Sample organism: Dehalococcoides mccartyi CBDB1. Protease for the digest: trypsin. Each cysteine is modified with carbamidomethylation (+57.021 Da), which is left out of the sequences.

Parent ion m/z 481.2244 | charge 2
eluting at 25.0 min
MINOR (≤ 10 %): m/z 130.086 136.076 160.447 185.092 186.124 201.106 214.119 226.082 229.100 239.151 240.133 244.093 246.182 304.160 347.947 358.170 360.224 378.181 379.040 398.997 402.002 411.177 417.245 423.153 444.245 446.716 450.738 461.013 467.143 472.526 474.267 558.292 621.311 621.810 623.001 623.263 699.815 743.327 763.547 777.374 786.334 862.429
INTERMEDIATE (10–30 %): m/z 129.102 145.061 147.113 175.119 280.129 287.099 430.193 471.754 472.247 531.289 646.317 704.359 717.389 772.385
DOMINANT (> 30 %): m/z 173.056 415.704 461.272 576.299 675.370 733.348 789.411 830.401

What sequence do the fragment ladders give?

The precursor ion at m/z 481.2244 carries charge 2+, so its neutral mass is 960.434 Da.

y series from the C-terminal end, starting value H2O + H+ (19.018):
y1 175.119: +156.101 = R
y2 304.160: +129.041 = E
y3 417.245: +113.085 = L/I
y4 531.289: +114.044 = N
y5 646.317: +115.028 = D
y6 733.348: +87.031 = S
y7 830.401: +97.053 = P
MH+ exceeds the last y ion by 131.04, corresponding to M

This spectrum was matched to MPSDNIER, which has a computed mass of 960.433 Da. These steps cannot tell L from I.

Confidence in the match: 0.99
Fragment ions: 175.119 = y1 | 201.106 = a2 | 229.100 = b2 | 304.160 = y2 | 358.170 = y6-H2O++ | 415.704 = y7++ | 417.245 = y3 | 430.193 = int(SDNI) | 531.289 = y4 | 646.317 = y5 | 733.348 = y6 | 830.401 = y7